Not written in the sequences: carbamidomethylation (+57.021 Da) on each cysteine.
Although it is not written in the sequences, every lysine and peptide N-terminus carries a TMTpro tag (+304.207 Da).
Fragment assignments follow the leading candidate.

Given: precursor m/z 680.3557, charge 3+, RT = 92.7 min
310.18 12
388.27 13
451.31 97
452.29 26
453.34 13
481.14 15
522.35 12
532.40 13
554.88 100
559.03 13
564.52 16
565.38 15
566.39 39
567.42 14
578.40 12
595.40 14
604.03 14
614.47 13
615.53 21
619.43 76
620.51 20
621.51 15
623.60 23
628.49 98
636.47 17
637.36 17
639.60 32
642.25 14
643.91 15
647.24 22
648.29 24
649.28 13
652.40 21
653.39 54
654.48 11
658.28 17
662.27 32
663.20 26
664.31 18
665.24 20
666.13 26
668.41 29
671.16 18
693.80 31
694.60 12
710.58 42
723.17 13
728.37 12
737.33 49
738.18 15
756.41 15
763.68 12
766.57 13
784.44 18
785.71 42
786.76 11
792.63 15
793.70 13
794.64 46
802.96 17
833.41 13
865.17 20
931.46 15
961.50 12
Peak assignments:
451.31  y1
566.39  y2
653.39  y3
784.44  y4
931.46  y5
604.03  y7(2+)
647.24  b4
833.41  b5
961.50  b6
554.88  b7(2+)
628.49  b8(2+)
693.80  b9(2+)
737.33  b10(2+)
794.64  b11(2+)
452.29  y1 M+1
567.42  y2 M+1
654.48  y3 M+1
Match: AEAAWQFFMSDK
Assignment confidence: 0.99
Modifications: only the fixed ones | Theoretical neutral mass: 2038.0479 Da | Precursor error: -1.3 ppm | Bonds covered: 8 of 11 | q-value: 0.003 | Organism: Homo sapiens

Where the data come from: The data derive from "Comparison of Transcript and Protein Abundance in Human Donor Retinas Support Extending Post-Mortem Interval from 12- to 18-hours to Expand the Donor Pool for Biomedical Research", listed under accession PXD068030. The sample was taken from Homo sapiens. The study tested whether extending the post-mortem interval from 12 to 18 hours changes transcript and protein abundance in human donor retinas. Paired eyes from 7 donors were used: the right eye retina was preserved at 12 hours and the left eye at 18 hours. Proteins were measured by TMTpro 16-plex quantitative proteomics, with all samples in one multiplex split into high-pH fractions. Sample details: material: retina (macular punch inferior to fovea); mixed in multiplex: post-mortem interval 12 h and 18 h, 7 donors; fraction: high pH fraction 33% acetonitrile. Proteolysis was carried out with trypsin. Setup: Orbitrap Eclipse, CID. MS2 resolution: low (0.5 m/z tolerance).